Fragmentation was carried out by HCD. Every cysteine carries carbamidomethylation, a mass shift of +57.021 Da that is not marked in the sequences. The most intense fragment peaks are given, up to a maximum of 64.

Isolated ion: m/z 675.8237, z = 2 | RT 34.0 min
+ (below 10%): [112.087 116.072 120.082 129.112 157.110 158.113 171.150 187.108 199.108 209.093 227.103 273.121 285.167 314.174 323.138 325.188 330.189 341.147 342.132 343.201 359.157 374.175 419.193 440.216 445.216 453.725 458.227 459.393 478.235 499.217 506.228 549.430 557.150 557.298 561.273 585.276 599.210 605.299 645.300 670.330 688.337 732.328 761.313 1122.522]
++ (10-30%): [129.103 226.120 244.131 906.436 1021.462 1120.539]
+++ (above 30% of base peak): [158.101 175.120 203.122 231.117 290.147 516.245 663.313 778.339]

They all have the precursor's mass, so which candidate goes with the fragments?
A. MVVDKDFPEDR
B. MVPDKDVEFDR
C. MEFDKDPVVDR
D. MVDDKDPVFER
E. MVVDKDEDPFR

A, which is MVVDKDFPEDR.

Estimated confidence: confident
Annotation:
112.087,immonium R-NH3
120.082,immonium F
157.110,y1-H2O
175.120,y1
199.108,internal PE-CO
203.122,a2
209.093,internal PE-H2O
227.103,internal PE
231.117,b2
244.131,internal DK
273.121,y2-NH3
290.147,y2
314.174,internal VVD
330.189,b3
342.132,internal PED
343.201,internal VDK
359.157,internal DKD
374.175,internal FPE
419.193,y3
445.216,b4
453.725,y7^2+
458.227,internal VDKD
499.217,y4-NH3
506.228,internal DKDF
516.245,y4
645.300,y5-H2O
663.313,y5
670.330,b6-H2O
688.337,b6
761.313,y6-NH3
778.339,y6
906.436,y7
1021.462,y8
1120.539,y9